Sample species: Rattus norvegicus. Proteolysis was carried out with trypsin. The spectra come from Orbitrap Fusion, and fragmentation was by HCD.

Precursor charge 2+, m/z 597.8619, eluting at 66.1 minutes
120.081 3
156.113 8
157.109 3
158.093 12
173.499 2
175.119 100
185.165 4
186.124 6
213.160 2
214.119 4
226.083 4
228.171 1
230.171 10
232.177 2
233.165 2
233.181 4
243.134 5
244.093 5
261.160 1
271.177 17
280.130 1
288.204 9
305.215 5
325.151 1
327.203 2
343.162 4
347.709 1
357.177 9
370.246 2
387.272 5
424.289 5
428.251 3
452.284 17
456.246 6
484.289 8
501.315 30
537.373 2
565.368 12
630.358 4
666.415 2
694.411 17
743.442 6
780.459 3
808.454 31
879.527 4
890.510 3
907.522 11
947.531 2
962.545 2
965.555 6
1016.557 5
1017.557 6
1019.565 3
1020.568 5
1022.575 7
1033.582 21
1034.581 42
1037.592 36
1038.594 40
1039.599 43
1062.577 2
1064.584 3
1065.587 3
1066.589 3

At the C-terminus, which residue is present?
Arginine, i.e. R.

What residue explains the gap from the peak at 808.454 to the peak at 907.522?
The residue matching the gap of 99.068 is valine (V), residue mass 99.068.

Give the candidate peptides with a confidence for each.
[TMTpro]-FLQDVIR (0.90)

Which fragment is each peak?
120.081 = Imm-F | 157.109 = y1-H2O | 158.093 = y1-NH3 | 175.119 = y1 | 271.177 = y2-NH3 | 288.204 = y2 | 305.215 = intact tag | 343.162 = internal QDV | 357.177 = internal LQD | 370.246 = y3-NH3 | 387.272 = y3 | 424.289 = a1 | 452.284 = b1 | 456.246 = internal LQDV | 484.289 = y4-H2O | 537.373 = a2 | 565.368 = b2 | 630.358 = y5 | 743.442 = y6 | 780.459 = a4 | 808.454 = b4 | 879.527 = a5 | 907.522 = b5

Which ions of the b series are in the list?
b1, b2, b4 and b5.